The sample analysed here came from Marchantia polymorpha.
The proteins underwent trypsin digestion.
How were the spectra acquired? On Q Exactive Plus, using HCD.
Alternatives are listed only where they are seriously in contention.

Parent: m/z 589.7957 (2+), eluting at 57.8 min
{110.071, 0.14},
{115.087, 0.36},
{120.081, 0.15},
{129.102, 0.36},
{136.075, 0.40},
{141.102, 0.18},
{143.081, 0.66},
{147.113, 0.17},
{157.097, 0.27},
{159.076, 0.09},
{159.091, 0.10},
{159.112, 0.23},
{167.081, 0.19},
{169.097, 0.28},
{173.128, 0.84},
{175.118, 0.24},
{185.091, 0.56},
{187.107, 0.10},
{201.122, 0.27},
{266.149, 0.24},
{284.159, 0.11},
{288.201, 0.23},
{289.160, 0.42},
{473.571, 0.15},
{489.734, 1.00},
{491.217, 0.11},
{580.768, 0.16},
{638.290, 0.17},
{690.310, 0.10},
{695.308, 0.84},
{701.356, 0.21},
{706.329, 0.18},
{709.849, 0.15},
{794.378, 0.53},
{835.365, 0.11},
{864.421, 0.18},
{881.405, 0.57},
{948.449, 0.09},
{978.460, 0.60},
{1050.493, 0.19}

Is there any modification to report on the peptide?
No.

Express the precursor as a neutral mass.
The value is 1177.577 Da, the product of (m/z − 1.00728) and 2.

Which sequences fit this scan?
SIPSVGFSDNR
Chance of being right: 99%
Alternatives: none in contention

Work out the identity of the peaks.
immonium F (120.081) | internal VG-CO (129.102) | internal VG (157.097) | internal SV-CO (159.112) | internal PS-H2O (167.081) | internal SV-H2O (169.097) | a2 (173.128) | y1 (175.118) | internal PS (185.091) | internal SV (187.107) | b2 (201.122) | internal PSV-H2O (266.149) | internal PSV (284.159) | y2 (289.160) | y9^2+ (489.734) | y4 (491.217) | y5 (638.290) | y6 (695.308) | y7 (794.378) | y8 (881.405) | y9 (978.460)

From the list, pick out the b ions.
b2.